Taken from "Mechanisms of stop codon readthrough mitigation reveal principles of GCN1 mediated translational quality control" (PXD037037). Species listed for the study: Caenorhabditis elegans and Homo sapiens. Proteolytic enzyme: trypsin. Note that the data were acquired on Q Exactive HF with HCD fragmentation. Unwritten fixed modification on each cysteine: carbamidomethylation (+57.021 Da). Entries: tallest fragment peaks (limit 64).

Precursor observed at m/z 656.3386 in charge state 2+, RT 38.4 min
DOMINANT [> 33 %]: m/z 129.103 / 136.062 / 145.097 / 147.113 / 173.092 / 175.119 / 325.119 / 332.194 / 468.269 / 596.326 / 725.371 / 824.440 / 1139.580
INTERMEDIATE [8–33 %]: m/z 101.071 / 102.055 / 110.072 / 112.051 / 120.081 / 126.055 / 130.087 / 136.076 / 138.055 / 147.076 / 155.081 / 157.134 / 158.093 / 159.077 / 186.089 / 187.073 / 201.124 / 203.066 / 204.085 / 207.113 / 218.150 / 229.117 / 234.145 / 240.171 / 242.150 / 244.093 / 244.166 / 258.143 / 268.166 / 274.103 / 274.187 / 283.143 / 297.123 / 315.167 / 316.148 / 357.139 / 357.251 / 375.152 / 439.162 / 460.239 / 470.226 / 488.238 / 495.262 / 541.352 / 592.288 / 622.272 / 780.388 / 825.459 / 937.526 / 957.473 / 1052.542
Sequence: TASDLVEQGHVR
Match probability: 99%
Mods: none
Molecular formula: C54H90N18O20
Mass error: +3.6 ppm
Bond coverage: 9 of 11
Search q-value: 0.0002
Source protein: U3 small nucleolar ribonucleoprotein protein imp3 (C48B6.2, O01513)
Protein positions: 125-136
Neutral mass: 1310.663 Da
Order not fixed by the main ion series: T1-A2, G9-H10
Annotated peaks:
m/z 101.071: Q immonium
m/z 102.055: E immonium
m/z 110.072: H immonium
m/z 145.097: a2
m/z 155.081: b2-H2O
m/z 158.093: y1-NH3
m/z 159.077: int(AS)
m/z 173.092: b2
m/z 175.119: y1
m/z 186.089: int(QG)
m/z 201.124: int(DL-CO)
m/z 203.066: int(SD)
m/z 229.117: int(DL)
m/z 274.103: int(ASD)
m/z 274.187: y2
m/z 316.148: int(SDL)
m/z 357.139: b4-H2O
m/z 375.152: b4
m/z 460.239: a5
m/z 468.269: y4
m/z 470.226: b5-H2O
m/z 488.238: b5
m/z 596.326: y5
m/z 725.371: y6
m/z 824.440: y7
m/z 937.526: y8
m/z 1052.542: y9
m/z 1139.580: y10